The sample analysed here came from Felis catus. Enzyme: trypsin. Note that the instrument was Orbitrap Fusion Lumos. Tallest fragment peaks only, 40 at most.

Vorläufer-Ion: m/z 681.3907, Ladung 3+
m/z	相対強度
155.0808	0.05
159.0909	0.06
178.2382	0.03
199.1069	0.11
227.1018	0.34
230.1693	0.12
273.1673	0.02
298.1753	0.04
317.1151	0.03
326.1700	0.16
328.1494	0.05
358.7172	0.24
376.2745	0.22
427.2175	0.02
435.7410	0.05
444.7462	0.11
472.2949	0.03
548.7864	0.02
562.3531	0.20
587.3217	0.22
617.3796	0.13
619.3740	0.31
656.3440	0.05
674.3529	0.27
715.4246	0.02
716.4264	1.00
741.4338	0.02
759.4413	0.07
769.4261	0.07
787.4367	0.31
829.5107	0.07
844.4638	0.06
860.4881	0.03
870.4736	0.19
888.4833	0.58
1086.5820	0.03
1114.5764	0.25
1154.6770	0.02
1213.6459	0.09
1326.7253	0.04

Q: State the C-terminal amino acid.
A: Lysine, written K.

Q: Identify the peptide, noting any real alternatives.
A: [TMT6plex]-ELDSITPEVLPGWK[TMT6plex]
Confidence: very strong, 99%

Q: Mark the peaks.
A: 376.2745 [y1 +K[TMT6plex]], 562.3531 [y2 +W], 619.3740 [y3 +G], 716.4264 [y4 +P], 358.7172 [y4(2+)], 829.5107 [y5 +L], 1154.6770 [y8 +PEV], 472.2949 [b2 +[TMT6plex]-EL], 587.3217 [b3 +D], 674.3529 [b4 +S], 787.4367 [b5 +I], 888.4833 [b6 +T], 1114.5764 [b8 +PE], 1213.6459 [b9 +V], 1326.7253 [b10 +L], 273.1673 [y2-NH3(2+)], 656.3440 [b4-H2O], 769.4261 [b5-H2O], 870.4736 [b6-H2O], 759.4413 [a5], 860.4881 [a6], 1086.5820 [a8], 155.0808 [internal-PG], 199.1069 [internal-TP], 227.1018 [internal-PE], 326.1700 [internal-PEV], 328.1494 [internal-TPE], 427.2175 [internal-TPEV], 159.0909 [imm W], 230.1693 [whole tag]